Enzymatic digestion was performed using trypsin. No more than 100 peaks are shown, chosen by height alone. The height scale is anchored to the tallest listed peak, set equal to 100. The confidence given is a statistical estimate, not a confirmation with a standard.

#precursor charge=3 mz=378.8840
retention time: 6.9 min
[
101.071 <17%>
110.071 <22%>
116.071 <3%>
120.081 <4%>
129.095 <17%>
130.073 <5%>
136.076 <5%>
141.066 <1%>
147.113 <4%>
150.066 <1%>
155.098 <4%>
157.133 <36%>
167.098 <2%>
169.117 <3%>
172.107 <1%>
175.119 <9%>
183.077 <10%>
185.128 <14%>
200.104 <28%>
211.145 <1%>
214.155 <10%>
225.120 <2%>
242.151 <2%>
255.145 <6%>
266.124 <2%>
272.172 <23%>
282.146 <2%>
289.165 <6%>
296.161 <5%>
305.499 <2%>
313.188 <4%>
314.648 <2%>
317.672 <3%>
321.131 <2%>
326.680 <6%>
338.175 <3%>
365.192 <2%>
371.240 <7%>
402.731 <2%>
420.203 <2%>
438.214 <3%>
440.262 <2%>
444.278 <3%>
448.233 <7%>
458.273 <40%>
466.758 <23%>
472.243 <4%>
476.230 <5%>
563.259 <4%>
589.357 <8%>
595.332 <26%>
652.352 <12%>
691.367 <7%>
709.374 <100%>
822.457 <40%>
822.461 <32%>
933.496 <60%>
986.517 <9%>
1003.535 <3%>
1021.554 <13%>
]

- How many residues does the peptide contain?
  Number of residues: 11.

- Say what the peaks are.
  [(175.119, "y1"), (272.172, "y2"), (371.240, "y3"), (458.273, "y4"), (595.332, "y5"), (652.352, "y6"), (326.680, "y6²⁺"), (709.374, "y7"), (822.457, "y8"), (1021.554, "y10"), (185.128, "b2"), (313.188, "b3"), (255.145, "y2-NH3"), (440.262, "y4-H2O"), (289.165, "y5-H2O²⁺"), (317.672, "y6-H2O²⁺"), (691.367, "y7-H2O"), (402.731, "y8-H2O²⁺"), (933.496, "y9-NH3"), (466.758, "y9-H2O²⁺"), (1003.535, "y10-H2O"), (296.161, "b3-NH3"), (157.133, "a2"), (172.107, "internal AQ-CO"), (200.104, "internal AQ"), (214.155, "internal QL-CO"), (242.151, "internal QL"), (365.192, "internal LGGH"), (101.071, "imm(Q)"), (110.071, "imm(H)")]

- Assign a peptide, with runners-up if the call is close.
  1. LAQLGGHSVPR, confident